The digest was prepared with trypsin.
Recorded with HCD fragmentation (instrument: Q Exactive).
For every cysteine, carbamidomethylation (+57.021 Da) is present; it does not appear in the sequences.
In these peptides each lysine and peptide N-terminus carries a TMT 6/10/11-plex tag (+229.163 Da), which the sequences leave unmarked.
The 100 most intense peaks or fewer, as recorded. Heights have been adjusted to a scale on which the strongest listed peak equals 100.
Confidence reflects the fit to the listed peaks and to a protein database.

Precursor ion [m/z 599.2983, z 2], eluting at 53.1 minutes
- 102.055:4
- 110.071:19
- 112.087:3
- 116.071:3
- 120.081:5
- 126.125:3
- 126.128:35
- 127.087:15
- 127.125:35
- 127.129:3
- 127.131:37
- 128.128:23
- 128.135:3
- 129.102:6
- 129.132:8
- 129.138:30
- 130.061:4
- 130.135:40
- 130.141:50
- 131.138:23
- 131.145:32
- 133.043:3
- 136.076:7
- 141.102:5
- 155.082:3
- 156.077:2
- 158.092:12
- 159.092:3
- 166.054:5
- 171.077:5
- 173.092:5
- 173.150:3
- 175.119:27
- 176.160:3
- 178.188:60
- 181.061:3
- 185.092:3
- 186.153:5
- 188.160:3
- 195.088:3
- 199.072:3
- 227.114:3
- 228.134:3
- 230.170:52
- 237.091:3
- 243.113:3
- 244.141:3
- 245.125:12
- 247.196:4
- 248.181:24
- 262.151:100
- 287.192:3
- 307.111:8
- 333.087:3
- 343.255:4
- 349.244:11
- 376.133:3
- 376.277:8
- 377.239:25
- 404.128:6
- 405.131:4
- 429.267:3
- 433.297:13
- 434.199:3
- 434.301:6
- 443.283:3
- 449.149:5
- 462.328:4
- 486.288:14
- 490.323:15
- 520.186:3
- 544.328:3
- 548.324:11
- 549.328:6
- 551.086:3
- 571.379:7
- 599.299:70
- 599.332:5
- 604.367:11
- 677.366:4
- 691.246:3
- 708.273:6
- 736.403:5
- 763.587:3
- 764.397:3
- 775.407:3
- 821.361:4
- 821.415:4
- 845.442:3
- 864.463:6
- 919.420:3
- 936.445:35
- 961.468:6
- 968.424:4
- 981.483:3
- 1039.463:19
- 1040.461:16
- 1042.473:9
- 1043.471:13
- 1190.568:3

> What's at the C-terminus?
R = arginine.

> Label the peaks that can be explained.
175.119: y1
262.151: y2
434.199: y4
708.273: y6
821.361: y7
377.239: b1
490.323: b2
604.367: b3
764.397: b4
821.415: b5
936.445: b6
158.092: y1-NH3
244.141: y2-H2O
245.125: y2-NH3
691.246: y6-NH3
919.420: b6-NH3
349.244: a1
462.328: a2
736.403: a4
599.299: p^2+
333.087: internal CGD
112.087: imm R-NH3
120.081: imm F
133.043: imm C(cam)
230.170: tag ion
126.125: reporter ion
126.128: reporter ion
127.125: reporter ion
127.129: reporter ion
127.131: reporter ion
128.128: reporter ion
128.135: reporter ion
129.132: reporter ion
129.138: reporter ion
130.135: reporter ion
130.141: reporter ion
131.138: reporter ion
131.145: reporter ion

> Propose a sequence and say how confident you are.
FINCGDSR
Confidence: 99%

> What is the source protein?
Protein phosphatase 1A (PPM1A, P35813), residues 141 to 148 (shared; other genes: 1).